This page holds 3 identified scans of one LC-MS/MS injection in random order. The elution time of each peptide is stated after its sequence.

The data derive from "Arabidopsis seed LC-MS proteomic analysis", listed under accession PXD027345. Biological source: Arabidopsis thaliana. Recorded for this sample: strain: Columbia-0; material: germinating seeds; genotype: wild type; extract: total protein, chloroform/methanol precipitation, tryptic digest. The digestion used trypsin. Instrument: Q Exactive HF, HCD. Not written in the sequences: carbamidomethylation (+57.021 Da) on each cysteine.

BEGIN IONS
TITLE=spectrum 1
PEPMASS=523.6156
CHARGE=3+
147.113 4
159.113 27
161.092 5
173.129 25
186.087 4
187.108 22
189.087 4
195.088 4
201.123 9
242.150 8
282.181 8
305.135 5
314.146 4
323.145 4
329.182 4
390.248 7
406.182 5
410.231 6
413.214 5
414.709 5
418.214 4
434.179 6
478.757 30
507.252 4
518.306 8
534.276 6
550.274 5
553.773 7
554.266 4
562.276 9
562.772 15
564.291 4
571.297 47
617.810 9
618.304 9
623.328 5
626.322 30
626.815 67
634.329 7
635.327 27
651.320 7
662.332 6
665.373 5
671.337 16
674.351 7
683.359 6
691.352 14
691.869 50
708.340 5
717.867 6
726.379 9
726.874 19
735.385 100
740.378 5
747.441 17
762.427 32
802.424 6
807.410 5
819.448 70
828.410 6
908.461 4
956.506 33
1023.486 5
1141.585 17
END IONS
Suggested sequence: VSLQGQHGPFQSRK - near certain, 99%
Interpreted peaks:
147.113: y1
390.248: y3
518.306: y4
665.373: y5
762.427: y6
819.448: y7
410.231: y7^2
956.506: y8
478.757: y8^2
1141.585: y10
571.297: y10^2
635.327: y11^2
691.869: y12^2
735.385: y13^2
187.108: b2
807.410: b8
802.424: y7-17
534.276: y9-17^2
626.322: y11-18^2
626.815: y11-17^2
683.359: y12-17^2
726.379: y13-18^2
726.874: y13-17^2
282.181: b3-18
159.113: a2
173.129: int(SL-28)
186.087: int(QG)
195.088: int(HG)
201.123: int(SL)
242.150: int(LQ)
314.146: int(QGQ)
323.145: int(GQH)
329.182: int(SLQ)
Elution time: 15.5 minutes

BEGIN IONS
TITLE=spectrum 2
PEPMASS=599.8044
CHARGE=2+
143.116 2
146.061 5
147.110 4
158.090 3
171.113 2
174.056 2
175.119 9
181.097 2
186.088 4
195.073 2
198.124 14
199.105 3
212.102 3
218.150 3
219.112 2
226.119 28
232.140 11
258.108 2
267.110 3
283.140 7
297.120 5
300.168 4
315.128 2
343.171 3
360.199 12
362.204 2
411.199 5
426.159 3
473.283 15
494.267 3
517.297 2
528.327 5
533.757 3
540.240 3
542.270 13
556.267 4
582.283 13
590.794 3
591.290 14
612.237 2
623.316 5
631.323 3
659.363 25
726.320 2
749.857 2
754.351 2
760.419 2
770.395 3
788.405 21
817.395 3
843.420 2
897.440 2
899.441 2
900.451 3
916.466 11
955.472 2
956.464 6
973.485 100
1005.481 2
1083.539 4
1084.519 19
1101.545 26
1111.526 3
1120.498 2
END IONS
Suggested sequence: PQGQEWLQGR - near certain, 99%
Interpreted peaks:
175.119: y1
232.140: y2
360.199: y3
473.283: y4
659.363: y5
788.405: y6
916.466: y7
973.485: y8
1101.545: y9
226.119: b2
283.140: b3
411.199: b4
540.240: b5
726.320: b6
158.090: y1-17
343.171: y3-17
770.395: y6-18
899.441: y7-17
955.472: y8-18
956.464: y8-17
1083.539: y9-18
1084.519: y9-17
542.270: y9-18^2
198.124: a2
590.794: precursor-18^2
591.290: precursor-17^2
186.088: int(QG)
258.108: int(QE)
297.120: int(GQE-18)
300.168: int(WL)
315.128: int(GQE)
900.451: y7-17+i
Elution time: 19.5 minutes

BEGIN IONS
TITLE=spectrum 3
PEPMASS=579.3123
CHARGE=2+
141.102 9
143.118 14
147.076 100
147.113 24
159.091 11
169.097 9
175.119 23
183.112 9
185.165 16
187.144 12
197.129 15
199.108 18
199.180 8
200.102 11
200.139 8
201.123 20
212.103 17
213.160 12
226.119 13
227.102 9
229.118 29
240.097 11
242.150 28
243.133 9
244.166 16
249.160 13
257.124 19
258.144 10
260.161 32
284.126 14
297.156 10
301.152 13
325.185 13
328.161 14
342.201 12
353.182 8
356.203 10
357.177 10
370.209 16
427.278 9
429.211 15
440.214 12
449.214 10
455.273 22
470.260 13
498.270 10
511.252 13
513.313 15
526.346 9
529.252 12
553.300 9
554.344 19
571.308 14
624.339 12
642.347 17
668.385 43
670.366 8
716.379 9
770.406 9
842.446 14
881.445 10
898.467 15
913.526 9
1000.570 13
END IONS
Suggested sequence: IDLQTAQQLQ - near certain, 99%
Interpreted peaks:
147.076: y1
260.161: y2
229.118: b2
342.201: b3
470.260: b4
571.308: b5
642.347: b6
770.406: b7
898.467: b8
242.150: y2-18
243.133: y2-17
370.209: y3-18
498.270: y4-18
553.300: b5-18
624.339: b6-18
881.445: b8-17
201.123: a2
301.152: int(QTA)
328.161: int(AQQ)
357.177: int(DLQ)
429.211: int(QTAQ)
Elution time: 30.8 minutes